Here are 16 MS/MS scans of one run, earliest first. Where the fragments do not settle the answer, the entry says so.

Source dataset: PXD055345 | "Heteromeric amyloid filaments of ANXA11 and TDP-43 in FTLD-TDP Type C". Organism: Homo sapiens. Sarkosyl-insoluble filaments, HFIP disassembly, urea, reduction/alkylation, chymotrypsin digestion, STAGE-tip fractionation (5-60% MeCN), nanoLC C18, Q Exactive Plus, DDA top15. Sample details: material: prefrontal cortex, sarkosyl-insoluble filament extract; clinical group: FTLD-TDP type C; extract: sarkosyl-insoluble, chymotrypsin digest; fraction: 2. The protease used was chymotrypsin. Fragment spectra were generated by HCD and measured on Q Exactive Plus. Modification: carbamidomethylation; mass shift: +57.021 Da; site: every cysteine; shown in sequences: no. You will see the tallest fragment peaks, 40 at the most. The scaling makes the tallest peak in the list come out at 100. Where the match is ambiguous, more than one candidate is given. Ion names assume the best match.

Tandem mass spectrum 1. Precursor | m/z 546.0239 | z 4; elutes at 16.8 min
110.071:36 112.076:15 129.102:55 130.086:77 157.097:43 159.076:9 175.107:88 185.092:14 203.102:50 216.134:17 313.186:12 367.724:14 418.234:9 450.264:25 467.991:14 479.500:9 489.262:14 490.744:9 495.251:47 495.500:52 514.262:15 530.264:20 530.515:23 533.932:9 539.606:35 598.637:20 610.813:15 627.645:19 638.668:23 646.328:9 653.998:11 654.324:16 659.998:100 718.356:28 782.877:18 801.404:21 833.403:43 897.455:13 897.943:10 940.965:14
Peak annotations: y6++ = 418.234, y10++ = 610.813, y11++ = 646.328, y13++ = 718.356, y14++ = 782.877, y15++ = 833.403, y16++ = 897.455, y16+++ = 598.637, y17++ = 940.965, y17+++ = 627.645, y18+++ = 659.998, y18++++ = 495.251, b2 = 203.102, y15-CH4SO++ = 801.404, b2-H2O = 185.092, a2 = 175.107, internal-SA = 159.076, internal-SK = 216.134, internal-PSK = 313.186, y18++++ 13C = 495.500
First choice: TTPSKTEGSAGQAEAKRKM[Oxidation]W picked at isotope +1 (confidence 0.90)
Formula: C91H150N28O32S
Cleavages seen: 9 of 19
Protein's organism: Homo sapiens
Stretches of unproven order: G8-S9, G11-E14, A15-W20

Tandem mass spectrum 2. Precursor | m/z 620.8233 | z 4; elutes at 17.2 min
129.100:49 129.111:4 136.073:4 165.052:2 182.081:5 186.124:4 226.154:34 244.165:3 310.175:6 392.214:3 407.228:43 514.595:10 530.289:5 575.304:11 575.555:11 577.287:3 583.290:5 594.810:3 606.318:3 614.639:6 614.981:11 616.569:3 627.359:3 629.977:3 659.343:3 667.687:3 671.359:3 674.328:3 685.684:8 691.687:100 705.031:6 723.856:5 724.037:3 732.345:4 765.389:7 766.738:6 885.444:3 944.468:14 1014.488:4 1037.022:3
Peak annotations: y1 = 182.081, y2 = 310.175, y3 = 407.228, y20+++ = 765.389, y21++++ = 606.318, b2 = 186.124, b7 = 732.345, b10++ = 530.289, b11++ = 594.810, b13++ = 723.856, b19++ = 1037.022, b19+++ = 691.687, b20+++ = 724.037, b21+++ = 766.738, internal-PK = 226.154, imm. Y = 136.073
First choice: GKGSMRDKAKEEELRKGGDPKY picked at isotope +1 (confidence 0.90)
Formula: C104H175N33O35S
Cleavages seen: 9 of 21
Protein's organism: Homo sapiens
Stretches of unproven order: G3-D7, K8-K10, L14-D19

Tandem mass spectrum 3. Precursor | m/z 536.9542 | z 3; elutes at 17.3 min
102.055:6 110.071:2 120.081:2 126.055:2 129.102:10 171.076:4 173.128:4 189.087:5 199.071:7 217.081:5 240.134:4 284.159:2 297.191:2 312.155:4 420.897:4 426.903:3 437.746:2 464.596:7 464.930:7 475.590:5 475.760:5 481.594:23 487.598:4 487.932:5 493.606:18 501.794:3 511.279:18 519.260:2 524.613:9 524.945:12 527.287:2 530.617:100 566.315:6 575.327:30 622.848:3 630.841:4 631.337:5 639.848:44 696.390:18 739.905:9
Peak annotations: y7++ = 475.760, y8++ = 511.279, y9++ = 575.327, y10++ = 639.848, y10+++ = 426.903, y11++ = 696.390, y11+++ = 464.596, y12++ = 739.905, y12+++ = 493.606, b2 = 217.081, y10-H2O++ = 630.841, y10-NH3++ = 631.337, b2-H2O = 199.071, b3-H2O = 312.155, b9-H2O++ = 527.287, a1 = 102.055, a2 = 189.087, precursor-H2O+++ = 530.617, imm. F = 120.081, y11+++ 13C = 464.930
First choice: ESIEKARKEQSRF picked at isotope +1 (confidence 0.99)
Formula: C68H114N22O23
Cleavages seen: 6 of 12
Protein's organism: Homo sapiens
Stretches of unproven order: R7-F13

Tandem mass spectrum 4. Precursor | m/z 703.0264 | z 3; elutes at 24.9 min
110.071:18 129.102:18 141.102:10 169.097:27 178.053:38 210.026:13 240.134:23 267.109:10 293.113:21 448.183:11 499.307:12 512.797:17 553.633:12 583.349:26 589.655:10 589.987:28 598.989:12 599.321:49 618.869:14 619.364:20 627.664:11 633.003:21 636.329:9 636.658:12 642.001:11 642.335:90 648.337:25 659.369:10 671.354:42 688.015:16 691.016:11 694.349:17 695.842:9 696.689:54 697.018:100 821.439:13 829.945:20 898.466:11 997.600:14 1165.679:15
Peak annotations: y3 = 448.183, b9++ = 512.797, b11++ = 619.364, y2-H2O = 293.113, b12-NH3++ = 659.369, precursor-NH3+++ = 696.689, imm. H = 110.071, precursor-NH3+++ 13C = 697.018
First choice: RRTVSVPVEGRPHGEHEY picked at isotope +2 (confidence 0.60); alternatively other (confidence 0.40)

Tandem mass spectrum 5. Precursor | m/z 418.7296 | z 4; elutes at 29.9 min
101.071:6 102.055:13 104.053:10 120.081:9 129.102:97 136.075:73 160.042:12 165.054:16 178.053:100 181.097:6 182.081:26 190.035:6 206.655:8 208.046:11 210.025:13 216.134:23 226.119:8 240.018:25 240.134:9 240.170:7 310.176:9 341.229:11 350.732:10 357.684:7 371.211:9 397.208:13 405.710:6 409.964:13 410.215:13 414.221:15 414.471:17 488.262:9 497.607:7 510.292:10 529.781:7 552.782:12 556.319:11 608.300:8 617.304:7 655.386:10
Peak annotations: y1 = 182.081, y2 = 310.176, y3 = 397.208, y4 = 510.292, y8++ = 529.781, b2++ = 129.102, b2-NH3 = 240.170, b3-NH3 = 371.211, precursor-NH3++++ = 414.221, internal-SK = 216.134, internal-PQ = 226.119, imm. Q = 101.071, imm. E = 102.055, imm. M = 104.053, imm. Y = 136.075, precursor-NH3++++ 13C = 414.471
First choice: KKMPQYQKELSKY picked at isotope +1 (confidence 0.99)
Formula: C76H123N19O21S
Cleavages seen: 6 of 12
Protein's organism: Homo sapiens
Stretches of unproven order: M3-Q5, Y6-E9

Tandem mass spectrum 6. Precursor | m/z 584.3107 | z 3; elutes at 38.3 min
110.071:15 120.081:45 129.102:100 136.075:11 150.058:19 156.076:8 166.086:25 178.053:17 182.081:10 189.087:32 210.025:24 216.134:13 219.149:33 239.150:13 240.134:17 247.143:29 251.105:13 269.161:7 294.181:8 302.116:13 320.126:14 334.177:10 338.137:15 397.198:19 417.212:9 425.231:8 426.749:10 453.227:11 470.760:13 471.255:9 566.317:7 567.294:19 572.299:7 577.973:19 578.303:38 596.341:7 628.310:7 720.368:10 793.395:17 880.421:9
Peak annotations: y1 = 166.086, y2 = 294.181, y4 = 567.294, y6 = 793.395, y6++ = 397.198, y7 = 880.421, b2-H2O = 239.150, b2-NH3 = 240.134, b2-H2O++ = 120.081, b5-NH3 = 596.341, b7-H2O++ = 426.749, b8-NH3++ = 470.760, b12-NH3++ = 720.368, precursor-H2O+++ = 577.973, precursor-NH3+++ = 578.303, internal-PEWSK = 628.310
First choice: QKIKDEKSPEWSKF picked at isotope +1 (confidence 0.90)
Formula: C80H124N20O24
Cleavages seen: 5 of 13
Protein's organism: Homo sapiens
Stretches of unproven order: Q1-K7, P9-E10, W11-S12

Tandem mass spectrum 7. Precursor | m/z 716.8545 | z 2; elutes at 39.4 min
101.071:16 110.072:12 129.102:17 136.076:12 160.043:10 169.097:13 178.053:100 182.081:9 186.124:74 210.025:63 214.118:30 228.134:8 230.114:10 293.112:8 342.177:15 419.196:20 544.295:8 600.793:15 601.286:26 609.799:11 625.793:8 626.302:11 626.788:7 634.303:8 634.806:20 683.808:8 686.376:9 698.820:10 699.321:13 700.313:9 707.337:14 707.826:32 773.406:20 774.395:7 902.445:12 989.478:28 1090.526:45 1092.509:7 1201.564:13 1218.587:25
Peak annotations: y6 = 686.376, y7 = 773.406, y8 = 902.445, y9 = 989.478, y10 = 1090.526, y11 = 1218.587, y11++ = 609.799, b2 = 214.118, b3 = 342.177, y11-NH3 = 1201.564, y11-H2O++ = 600.793, y11-NH3++ = 601.286, a2 = 186.124, internal-VQ = 228.134, internal-QT = 230.114, imm. Q = 101.071, imm. H = 110.072
First choice: NVQTSESGLRGHF picked at isotope +1 (confidence 0.99)
Formula: C60H94N20O21
Cleavages seen: 6 of 12
Protein's organism: Homo sapiens
Stretches of unproven order: N1-V2, G8-F13

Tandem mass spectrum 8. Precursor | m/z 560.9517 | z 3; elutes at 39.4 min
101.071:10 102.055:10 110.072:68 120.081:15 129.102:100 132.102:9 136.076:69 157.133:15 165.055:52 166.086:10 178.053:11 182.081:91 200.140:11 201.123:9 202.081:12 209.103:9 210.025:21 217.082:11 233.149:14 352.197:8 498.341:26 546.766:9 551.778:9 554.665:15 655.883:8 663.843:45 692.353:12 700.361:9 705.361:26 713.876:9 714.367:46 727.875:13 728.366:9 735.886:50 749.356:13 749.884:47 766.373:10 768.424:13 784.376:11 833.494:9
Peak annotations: y1 = 182.081, b13++ = 663.843, b14++ = 714.367, b15++ = 749.884, b5-H2O++ = 233.149, b14-H2O++ = 705.361, imm. E = 102.055, imm. Y = 136.076
First choice: LGRVGVADEGRTDTAY picked at isotope +1 (confidence 0.90)
Formula: C70H114N22O26
Cleavages seen: 3 of 15
Protein's organism: Homo sapiens
Stretches of unproven order: L1-D13

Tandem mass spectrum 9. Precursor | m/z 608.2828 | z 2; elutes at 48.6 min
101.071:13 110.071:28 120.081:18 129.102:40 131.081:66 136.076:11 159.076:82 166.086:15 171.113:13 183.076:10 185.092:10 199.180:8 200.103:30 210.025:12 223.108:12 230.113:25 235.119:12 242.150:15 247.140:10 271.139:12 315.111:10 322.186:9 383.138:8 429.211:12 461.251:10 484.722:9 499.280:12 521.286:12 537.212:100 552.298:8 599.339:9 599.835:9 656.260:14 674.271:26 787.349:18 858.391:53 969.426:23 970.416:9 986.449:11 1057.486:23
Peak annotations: y1 = 166.086, y2 = 223.108, y3 = 383.138, y5 = 537.212, y6 = 674.271, y7 = 787.349, y8 = 858.391, y9 = 986.449, y10 = 1057.486, b2 = 159.076, b3 = 230.113, b5 = 429.211, y9-NH3 = 969.426, a2 = 131.081, internal-AQ = 200.103, internal-HP = 235.119, internal-AAQ = 271.139, internal-PGC = 315.111, internal-AIH = 322.186, imm. Q = 101.071, imm. H = 110.071, imm. F = 120.081
First choice: SAAQAIHPGCGF (confidence 0.99)
Formula: C52H78N16O16S
Error: +0.7 ppm
Cleavages seen: 9 of 11
Protein's organism: Homo sapiens
Stretches of unproven order: S1-A2, P8-G9

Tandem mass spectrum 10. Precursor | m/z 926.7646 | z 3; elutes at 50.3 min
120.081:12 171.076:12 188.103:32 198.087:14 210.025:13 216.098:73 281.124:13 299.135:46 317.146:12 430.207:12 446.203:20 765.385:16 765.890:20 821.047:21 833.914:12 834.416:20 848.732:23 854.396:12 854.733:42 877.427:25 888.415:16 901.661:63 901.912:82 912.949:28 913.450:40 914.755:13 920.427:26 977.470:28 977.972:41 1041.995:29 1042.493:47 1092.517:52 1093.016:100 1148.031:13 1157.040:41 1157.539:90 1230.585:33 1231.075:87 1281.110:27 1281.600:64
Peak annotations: y12++ = 765.385, y13++ = 833.914, y14++ = 877.427, y15++ = 912.949, y16++ = 977.470, y17++ = 1041.995, y18++ = 1092.517, y19++ = 1157.040, y21+++ = 854.396, b2 = 216.098, b3 = 317.146, y19-H2O++ = 1148.031, b2-H2O = 198.087, b3-H2O = 299.135, b4-H2O = 446.203, a2 = 188.103, precursor-NH3+++ = 920.427, imm. F = 120.081, y12++ 13C = 765.890, y13++ 13C = 834.416, y21+++ 13C = 854.733, y15++ 13C = 913.450, y16++ 13C = 977.972, y17++ 13C = 1042.493, y18++ 13C = 1093.016, y19++ 13C = 1157.539
First choice: NTTFETEEASHHEACVRLRPQTY picked at isotope +2 (confidence 0.90)
Formula: C117H178N36O41S
Cleavages seen: 10 of 22
Protein's organism: Homo sapiens
Stretches of unproven order: N1-T2, H12-Y23

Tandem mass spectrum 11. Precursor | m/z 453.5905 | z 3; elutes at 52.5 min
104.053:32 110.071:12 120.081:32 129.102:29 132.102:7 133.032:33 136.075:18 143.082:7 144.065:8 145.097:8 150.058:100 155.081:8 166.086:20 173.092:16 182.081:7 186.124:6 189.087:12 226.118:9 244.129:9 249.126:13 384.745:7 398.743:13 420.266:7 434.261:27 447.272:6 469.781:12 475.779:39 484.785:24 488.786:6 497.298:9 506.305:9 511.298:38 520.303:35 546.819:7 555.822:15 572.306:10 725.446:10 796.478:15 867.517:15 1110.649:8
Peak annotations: y1 = 150.058, y2 = 249.126, b2 = 186.124, b7 = 725.446, b8 = 796.478, b8++ = 398.743, b9 = 867.517, b9++ = 434.261, b10++ = 484.785, b11++ = 520.303, b12++ = 555.822, b10-H2O++ = 475.779, b11-H2O++ = 511.298, b12-H2O++ = 546.819, internal-AA = 143.082, internal-AT-CO = 145.097, internal-AT-H2O = 155.081, internal-AT = 173.092, internal-AAT-H2O = 226.118, internal-AAT = 244.129, imm. M = 104.053
First choice: GKRGLNVAATAAVM (confidence 0.99)
Formula: C57H103N19O17S
Error: -0.2 ppm
Cleavages seen: 8 of 13
Protein's organism: Homo sapiens
Stretches of unproven order: G1-K2, R3-V7

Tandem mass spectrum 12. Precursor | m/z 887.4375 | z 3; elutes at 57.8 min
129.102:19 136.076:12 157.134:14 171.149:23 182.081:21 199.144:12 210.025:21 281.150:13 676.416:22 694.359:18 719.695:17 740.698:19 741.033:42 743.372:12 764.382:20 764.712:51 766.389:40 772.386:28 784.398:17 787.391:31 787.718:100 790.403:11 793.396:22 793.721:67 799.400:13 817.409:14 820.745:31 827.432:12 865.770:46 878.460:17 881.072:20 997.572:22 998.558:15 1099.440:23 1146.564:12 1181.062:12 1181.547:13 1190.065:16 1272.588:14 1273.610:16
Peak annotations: y1 = 182.081, y2 = 281.150, y11 = 1272.588, b2 = 199.144, b9 = 997.572, b14++ = 799.400, b14-H2O++ = 790.403, b21-NH3++ = 1181.062, a2 = 171.149, imm. Y = 136.076
First choice: VVTERIEGIQNM[Oxidation]PNVRDHDASVY picked at isotope +2 (confidence 0.85); alternatively other (confidence 0.15)
Formula: C112H180N34O39S
Cleavages seen: 6 of 22
Protein's organism: Homo sapiens
Stretches of unproven order: T3-I9, Q10-M12, P13-N14, V15-S21

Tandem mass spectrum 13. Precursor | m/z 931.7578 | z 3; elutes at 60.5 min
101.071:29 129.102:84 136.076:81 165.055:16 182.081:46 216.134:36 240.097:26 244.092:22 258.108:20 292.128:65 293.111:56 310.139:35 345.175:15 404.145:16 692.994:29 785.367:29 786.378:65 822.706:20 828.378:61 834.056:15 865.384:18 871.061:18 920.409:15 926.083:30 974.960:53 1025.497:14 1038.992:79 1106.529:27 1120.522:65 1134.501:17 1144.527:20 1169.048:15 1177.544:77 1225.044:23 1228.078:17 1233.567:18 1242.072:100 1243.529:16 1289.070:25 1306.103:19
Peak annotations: y1 = 182.081, y2 = 310.139, y19++ = 1144.527, y21++ = 1289.070, b2 = 216.134, b3 = 345.175, b14++ = 786.378, b17++ = 974.960, b18++ = 1038.992, b19++ = 1120.522, b20++ = 1177.544, b21++ = 1242.072, b22++ = 1306.103, y2-H2O = 292.128, y2-NH3 = 293.111, internal-EQ-H2O = 240.097, internal-NE = 244.092, internal-EQ = 258.108, imm. Q = 101.071, imm. Y = 136.076
First choice: SKECPVDRTGRVADFTEQYNEQY picked at isotope +1 (confidence 0.90)
Formula: C118H178N34O43S
Cleavages seen: 10 of 22
Protein's organism: Homo sapiens
Stretches of unproven order: S1-K2, P5-D14, F15-E17

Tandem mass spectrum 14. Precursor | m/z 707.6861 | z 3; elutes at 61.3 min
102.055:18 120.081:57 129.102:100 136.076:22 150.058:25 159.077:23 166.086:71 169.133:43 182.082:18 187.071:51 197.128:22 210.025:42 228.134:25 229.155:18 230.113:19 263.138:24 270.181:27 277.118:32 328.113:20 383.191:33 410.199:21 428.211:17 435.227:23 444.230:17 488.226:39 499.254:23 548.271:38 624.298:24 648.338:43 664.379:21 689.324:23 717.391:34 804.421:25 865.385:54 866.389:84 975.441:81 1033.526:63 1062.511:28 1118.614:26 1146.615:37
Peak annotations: y1 = 150.058, y6 = 648.338, y9 = 975.441, y9++ = 488.226, b7 = 717.391, b8 = 804.421, b10 = 1033.526, b11 = 1146.615, b9-H2O++ = 444.230, a11 = 1118.614, internal-PDD = 328.113, internal-PDDPAK = 624.298
First choice: STRATSISTQLPDDPAKTTM (confidence 0.90)
Formula: C87H149N25O34S
Error: -2.6 ppm
Cleavages seen: 6 of 19
Protein's organism: Homo sapiens
Stretches of unproven order: S1-I7, T9-Q10, P12-D14, P15-T19

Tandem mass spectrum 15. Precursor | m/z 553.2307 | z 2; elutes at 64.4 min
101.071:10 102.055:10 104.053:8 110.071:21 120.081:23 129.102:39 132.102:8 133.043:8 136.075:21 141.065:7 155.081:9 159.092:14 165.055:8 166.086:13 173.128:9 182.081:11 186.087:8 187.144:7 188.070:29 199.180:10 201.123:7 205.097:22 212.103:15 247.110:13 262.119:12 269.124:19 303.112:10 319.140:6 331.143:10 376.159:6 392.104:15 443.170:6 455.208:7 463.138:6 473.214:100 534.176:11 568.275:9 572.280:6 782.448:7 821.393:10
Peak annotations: y1 = 205.097, y2 = 262.119, y3 = 319.140, y4 = 376.159, y5 = 473.214, y6 = 572.280, b3 = 303.112, b4 = 463.138, b5 = 534.176, internal-PGG = 212.103, internal-PGGG = 269.124, internal-CAV = 331.143, internal-ACC = 392.104, imm. C(cam) = 133.043, imm. W = 159.092
First choice: AACCAVPGGGW (confidence 0.99)
Formula: C46H68N14O14S2
Error: -1.1 ppm
Cleavages seen: 8 of 10
Protein's organism: Homo sapiens
Stretches of unproven order: A1-C3

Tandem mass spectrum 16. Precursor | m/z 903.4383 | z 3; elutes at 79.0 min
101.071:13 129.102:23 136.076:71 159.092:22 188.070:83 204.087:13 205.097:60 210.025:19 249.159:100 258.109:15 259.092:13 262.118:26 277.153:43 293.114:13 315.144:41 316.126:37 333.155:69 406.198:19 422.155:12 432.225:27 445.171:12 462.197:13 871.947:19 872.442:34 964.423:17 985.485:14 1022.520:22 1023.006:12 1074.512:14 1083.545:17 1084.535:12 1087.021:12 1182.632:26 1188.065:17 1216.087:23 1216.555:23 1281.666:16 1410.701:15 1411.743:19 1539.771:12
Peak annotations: y1 = 205.097, y2 = 333.155, y3 = 462.197, y9 = 1074.512, y16++ = 872.442, y20++ = 1022.520, y21++ = 1087.021, y23++ = 1216.087, b2 = 277.153, b3 = 406.198, b9 = 964.423, b23++ = 1188.065, y2-H2O = 315.144, y2-NH3 = 316.126, y3-NH3 = 445.171, y19-NH3++ = 985.485, a2 = 249.159, internal-EQ = 258.109, internal-EE = 259.092, internal-YE = 293.114, internal-YEE = 422.155, imm. Q = 101.071, imm. Y = 136.076, imm. W = 159.092
First choice: IYEEEGSGVPGSSRKGN[Deamidated]DAIVVEQW picked at isotope +1 (confidence 0.85); alternatively other (confidence 0.15)
Formula: C117H179N31O43
Cleavages seen: 9 of 24
Protein's organism: Homo sapiens
Stretches of unproven order: I1-Y2, G6-V9, P10-G16, N17-V22